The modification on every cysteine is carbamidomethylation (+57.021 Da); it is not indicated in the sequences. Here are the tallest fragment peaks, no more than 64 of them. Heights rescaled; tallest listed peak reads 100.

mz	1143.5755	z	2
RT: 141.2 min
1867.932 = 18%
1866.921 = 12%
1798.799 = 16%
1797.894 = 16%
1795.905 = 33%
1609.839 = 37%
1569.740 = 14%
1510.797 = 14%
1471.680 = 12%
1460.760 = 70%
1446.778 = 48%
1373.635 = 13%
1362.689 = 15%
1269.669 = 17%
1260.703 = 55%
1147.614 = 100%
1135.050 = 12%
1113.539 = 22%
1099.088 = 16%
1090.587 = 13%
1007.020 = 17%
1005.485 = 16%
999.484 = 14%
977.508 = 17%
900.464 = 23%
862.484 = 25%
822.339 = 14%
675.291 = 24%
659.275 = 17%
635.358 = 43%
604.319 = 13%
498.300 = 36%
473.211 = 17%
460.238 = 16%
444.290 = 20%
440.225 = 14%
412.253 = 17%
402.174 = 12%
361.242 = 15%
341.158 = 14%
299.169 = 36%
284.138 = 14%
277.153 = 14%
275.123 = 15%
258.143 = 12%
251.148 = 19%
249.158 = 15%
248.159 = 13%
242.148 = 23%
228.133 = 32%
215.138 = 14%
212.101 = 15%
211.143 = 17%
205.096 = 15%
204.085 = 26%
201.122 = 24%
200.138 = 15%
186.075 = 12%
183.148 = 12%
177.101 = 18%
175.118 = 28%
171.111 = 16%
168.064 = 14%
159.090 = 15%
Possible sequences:
1) GFGSAAGEYWLGLDNIHHLTK (prob. 0.90)
Chemical formula: C105H152N28O30
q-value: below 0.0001
Fragment matches: W immonium 159.090; int LG 171.111; a2 177.101; int NI-CO 200.138; b2 205.096; int LT 215.138; int NI 228.133; y2 248.159; int IH 251.148; int HH 275.123; y3 361.242; b5-H2O 402.174; b6-H2O 473.211; y4 498.300; y5 635.358; b8-H2O 659.275; b9-H2O 822.339; y7 862.484; y8 977.508; y9 1090.587; precursor-NH3++ 1135.050; y10 1147.614; y11 1260.703; y12 1446.778; y13 1609.839; y15 1795.905; y16 1866.921; y16 isotope 1867.932

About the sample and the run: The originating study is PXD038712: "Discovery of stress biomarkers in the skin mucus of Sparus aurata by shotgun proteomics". Biological source: Sparus aurata. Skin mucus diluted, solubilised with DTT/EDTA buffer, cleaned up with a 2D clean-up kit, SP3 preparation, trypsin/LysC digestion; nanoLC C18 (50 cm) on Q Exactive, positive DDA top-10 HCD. Experimental condition: material: skin mucus; treatment: hypoxia. The peptides result from digestion with trypsin. Instrument = Q Exactive.